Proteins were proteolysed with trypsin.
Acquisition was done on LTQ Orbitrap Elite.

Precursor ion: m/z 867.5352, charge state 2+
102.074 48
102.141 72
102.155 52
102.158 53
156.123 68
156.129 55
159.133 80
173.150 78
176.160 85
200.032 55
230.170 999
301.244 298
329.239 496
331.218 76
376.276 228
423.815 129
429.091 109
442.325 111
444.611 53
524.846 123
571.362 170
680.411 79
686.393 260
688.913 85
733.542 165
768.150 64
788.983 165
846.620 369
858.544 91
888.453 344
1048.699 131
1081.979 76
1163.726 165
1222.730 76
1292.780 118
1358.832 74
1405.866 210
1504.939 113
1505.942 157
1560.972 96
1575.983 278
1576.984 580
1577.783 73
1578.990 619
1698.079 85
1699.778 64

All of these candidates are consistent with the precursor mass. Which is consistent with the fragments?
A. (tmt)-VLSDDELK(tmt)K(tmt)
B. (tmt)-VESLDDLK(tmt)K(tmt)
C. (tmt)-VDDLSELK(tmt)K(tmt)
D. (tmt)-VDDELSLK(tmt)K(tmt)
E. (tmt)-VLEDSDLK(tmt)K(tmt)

(E)
b and y ions matched to peaks: 6 for A, 5 for B, 5 for C, 5 for D and 10 for E.

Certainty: 0.99
Identified fragments:
376.276: y1 +K(tmt)
733.542: y2 +K(tmt)
846.620: y3 +L
524.846: y5 2+ +SD
1163.726: y6 +D
329.239: b1 +(tmt)-V
442.325: b2 +L
571.362: b3 +E
686.393: b4 +D
888.453: b6 +SD
301.244: a1
858.544: precursor-H2O 2+
230.170: tag ion